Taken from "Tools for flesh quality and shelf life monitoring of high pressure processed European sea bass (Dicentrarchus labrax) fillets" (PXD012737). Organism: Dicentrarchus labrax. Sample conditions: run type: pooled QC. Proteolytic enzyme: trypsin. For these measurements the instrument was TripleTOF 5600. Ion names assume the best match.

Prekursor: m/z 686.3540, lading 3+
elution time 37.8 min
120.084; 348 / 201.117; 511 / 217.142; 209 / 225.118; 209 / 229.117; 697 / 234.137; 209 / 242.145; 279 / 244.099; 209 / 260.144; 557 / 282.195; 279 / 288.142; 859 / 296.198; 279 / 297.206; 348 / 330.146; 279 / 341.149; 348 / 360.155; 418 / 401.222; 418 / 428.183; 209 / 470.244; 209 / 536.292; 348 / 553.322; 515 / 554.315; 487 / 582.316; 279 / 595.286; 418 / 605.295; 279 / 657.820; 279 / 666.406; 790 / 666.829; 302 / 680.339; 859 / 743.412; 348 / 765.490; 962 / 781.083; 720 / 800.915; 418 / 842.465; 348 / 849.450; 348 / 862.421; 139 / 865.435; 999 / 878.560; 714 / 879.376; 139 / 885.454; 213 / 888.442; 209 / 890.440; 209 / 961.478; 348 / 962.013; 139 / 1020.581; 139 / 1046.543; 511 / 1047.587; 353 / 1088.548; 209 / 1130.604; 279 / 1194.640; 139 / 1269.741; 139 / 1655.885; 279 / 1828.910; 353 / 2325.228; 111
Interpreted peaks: 890.44 [y6]; 961.48 [y7 +A]; 595.29 [y9^2+ +ID]; 680.34 [y11^2+ +GL]; 800.92 [y13^2+ +LQ]; 865.44 [y14^2+ +E]; 1828.91 [y15 +V]; 229.12 [b2 +DL]
Candidate: DLVELQGLIDAHFEC[+71.0371]RK, very likely, 90%
Mods: propionamide on C15 | Theoretical neutral mass: 2056.0412 Da | Precursor mass error: -0.5 ppm | Explained intensity: 21% | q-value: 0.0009 | Protein: Troponin T type 3a (skeletal, fast) (tnnt3a, A0A8C4NRE8) | Position in protein: 98-114 | Organism: Dicentrarchus labrax | Stretches of unproven order: D1-L2, L5-Q6, G7-L8, I9-D10, H12-K17